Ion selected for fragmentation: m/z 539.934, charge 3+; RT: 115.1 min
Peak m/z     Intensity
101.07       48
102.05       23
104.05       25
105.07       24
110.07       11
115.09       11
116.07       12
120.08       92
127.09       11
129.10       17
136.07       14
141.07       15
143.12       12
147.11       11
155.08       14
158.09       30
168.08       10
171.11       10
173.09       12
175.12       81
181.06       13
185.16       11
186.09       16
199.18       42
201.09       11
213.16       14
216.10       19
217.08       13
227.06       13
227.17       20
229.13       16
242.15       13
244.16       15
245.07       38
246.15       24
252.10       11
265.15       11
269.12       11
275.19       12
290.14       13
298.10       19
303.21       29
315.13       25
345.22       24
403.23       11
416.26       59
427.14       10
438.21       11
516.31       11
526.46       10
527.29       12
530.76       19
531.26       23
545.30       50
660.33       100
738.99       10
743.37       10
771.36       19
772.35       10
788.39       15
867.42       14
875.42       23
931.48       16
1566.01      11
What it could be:
1. LLQGEMASQDEAVAR: 0.99
Calculated mass: 1616.7828 Da | Bond coverage: 9 of 14 | From protein: BMA-MYO-3 (Bma-myo-3, A0A1P6BIP7) | Protein positions: 991-1005 | Precursor neutral mass: 1616.780 Da | Order taken from the database: Q3-A7
Marked peaks: 660.33 is y6, 175.12 is y1, 416.26 is y4, 545.30 is y5, 101.07 is imm Q, 199.18 is a2, 245.07 is int DE, 158.09 is y1-NH3, 104.05 is imm M, 315.13 is int QGE, 345.22 is y3, 246.15 is y2, 102.05 is imm E, 875.42 is y8, 227.17 is b2, 216.10 is int SQ, 771.36 is y7-NH3, 229.13 is y2-NH3, 186.09 is int QG, 788.39 is y7, 227.06 is int DE-H2O, 217.08 is int DE-CO, 242.15 is int LQ, 173.09 is int EA-CO, 527.29 is y5-H2O, 143.12 is int AV-CO, 438.21 is y8++, 201.09 is int EA, 171.11 is int AV, 743.37 is b7

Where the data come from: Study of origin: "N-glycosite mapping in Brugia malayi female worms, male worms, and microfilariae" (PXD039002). Source species: Brugia malayi. Recorded for this sample: material: whole worms; time: adult male; treatment: PNGase F deglycosylation in 18O water; extract: total tryptic peptides (no enrichment). The protease here was trypsin. The mass spectrometer used for acquisition was Q Exactive.